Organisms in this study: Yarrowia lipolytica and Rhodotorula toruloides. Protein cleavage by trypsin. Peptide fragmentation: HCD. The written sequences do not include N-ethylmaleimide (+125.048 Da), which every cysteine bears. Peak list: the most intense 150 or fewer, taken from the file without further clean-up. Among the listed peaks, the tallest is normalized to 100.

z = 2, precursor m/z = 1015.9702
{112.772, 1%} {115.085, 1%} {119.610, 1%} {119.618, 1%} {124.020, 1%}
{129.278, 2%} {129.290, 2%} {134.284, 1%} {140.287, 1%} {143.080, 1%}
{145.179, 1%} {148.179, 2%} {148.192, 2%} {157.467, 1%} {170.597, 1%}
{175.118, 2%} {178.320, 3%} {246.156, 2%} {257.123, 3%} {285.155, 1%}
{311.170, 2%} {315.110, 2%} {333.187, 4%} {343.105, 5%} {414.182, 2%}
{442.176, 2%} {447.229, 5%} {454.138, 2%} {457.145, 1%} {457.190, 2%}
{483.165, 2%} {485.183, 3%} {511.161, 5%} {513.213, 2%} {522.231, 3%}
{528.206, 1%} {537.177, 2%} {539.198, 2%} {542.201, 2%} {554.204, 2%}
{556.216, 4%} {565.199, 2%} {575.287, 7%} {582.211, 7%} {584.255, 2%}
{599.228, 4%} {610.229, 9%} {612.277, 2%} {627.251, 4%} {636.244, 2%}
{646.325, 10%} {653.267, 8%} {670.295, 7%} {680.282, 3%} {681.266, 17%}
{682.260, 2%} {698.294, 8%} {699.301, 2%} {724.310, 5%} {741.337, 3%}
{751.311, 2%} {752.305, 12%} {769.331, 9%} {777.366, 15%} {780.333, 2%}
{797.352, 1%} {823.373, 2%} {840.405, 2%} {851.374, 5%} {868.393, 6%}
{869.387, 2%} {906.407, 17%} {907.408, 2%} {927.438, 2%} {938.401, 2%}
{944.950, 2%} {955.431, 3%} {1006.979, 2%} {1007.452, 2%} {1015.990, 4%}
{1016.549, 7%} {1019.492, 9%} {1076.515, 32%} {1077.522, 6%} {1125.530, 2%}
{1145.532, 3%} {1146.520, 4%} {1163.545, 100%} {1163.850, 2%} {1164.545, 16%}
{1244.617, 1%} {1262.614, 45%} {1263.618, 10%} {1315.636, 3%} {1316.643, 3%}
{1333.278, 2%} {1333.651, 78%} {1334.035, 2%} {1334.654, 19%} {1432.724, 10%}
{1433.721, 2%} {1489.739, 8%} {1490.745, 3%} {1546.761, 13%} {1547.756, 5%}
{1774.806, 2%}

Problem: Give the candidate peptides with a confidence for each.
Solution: AANCGGVAVSGLEMAQNSAR
Probability correct: 0.99

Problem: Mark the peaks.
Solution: 115.085 [a2], 143.080 [b2], 175.118 [y1], 246.156 [y2], 257.123 [b3], 285.155 [internal GGVA], 315.110 [internal NC-CO], 333.187 [y3], 343.105 [internal NC], 442.176 [internal CGGV], 447.229 [y4], 457.145 [internal NCGG], 485.183 [b4], 542.201 [b5], 575.287 [y5], 599.228 [b6], 646.325 [y6], 670.295 [a7], 680.282 [b7-H2O], 681.266 [b7-NH3], 698.294 [b7], 699.301 [b7 13C], 741.337 [a8], 751.311 [b8-H2O], 752.305 [b8-NH3], 769.331 [b8], 777.366 [y7], 840.405 [a9], 851.374 [b9-NH3], 868.393 [b9], 906.407 [y8], 907.408 [y8 13C], 927.438 [a10], 938.401 [b10-NH3], 955.431 [b10], 1007.452 [p-NH3++], 1019.492 [y9], 1076.515 [y10], 1077.522 [y10 13C], 1125.530 [b12], 1145.532 [y11-H2O], 1146.520 [y11-NH3], 1163.545 [y11], 1164.545 [y11 13C], 1262.614 [y12], 1263.618 [y12 13C], 1315.636 [y13-H2O], 1316.643 [y13-H2O 13C], 1333.651 [y13], 1334.654 [y13 13C], 1432.724 [y14], 1433.721 [y14 13C], 1489.739 [y15], 1490.745 [y15 13C], 1546.761 [y16], 1547.756 [y16 13C], 1774.806 [y17]

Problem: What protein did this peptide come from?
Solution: Glutamate dehydrogenase (RHTO0S_01e13784g, A0A061AG18, Rhodotorula toruloides), residues 370 to 389; it is shared, with other genes numbering 3.

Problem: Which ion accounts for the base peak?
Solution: At m/z 1163.545: y11, corresponding to the last 11 residues (SGLEMAQNSAR), charge 1+.